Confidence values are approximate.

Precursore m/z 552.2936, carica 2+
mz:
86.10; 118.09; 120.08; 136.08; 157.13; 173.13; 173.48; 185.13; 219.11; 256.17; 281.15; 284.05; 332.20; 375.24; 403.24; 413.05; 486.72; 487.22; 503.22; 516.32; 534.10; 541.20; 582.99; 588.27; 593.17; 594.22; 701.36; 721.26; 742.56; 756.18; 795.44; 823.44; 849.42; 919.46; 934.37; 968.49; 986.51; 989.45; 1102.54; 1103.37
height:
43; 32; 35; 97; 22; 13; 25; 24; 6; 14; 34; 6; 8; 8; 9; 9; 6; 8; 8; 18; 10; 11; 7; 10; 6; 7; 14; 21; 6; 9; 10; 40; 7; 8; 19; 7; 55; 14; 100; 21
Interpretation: ALAFLSGYYV
Reliability: 0.99
Mods: none
Calculated mass: 1102.5699 Da
Matched intensity: 61%
Source protein: Transmembrane protein 101 (TMEM101, Q96IK0)
Location: 191-200
Taxon: Homo sapiens
Measured neutral mass: 1102.573 Da
Fragment assignments: 118.09 (y1) | 281.15 (y2) | 588.27 (y5) | 701.36 (y6) | 919.46 (y8) | 185.13 (b2) | 256.17 (b3) | 403.24 (b4) | 516.32 (b5) | 823.44 (b8) | 986.51 (b9) | 968.49 (b9-18) | 157.13 (a2) | 375.24 (a4) | 795.44 (a8) | 219.11 (internal-AF) | 332.20 (internal-LAF) | 86.10 (imm(L/I)) | 120.08 (imm(F)) | 136.08 (imm(Y))

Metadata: Organism(s): Homo sapiens. Sample details: run type: fraction series; strain: SK-N-MC expressing HLA-A*02:01; material: cells; health: Ewing sarcoma; treatment: untreated; extract: HLA class I peptides (bb7.2 immunoprecipitation); fraction: 9. Enzyme field: none; sample not digested. The mass spectrometer used for acquisition was Orbitrap Fusion.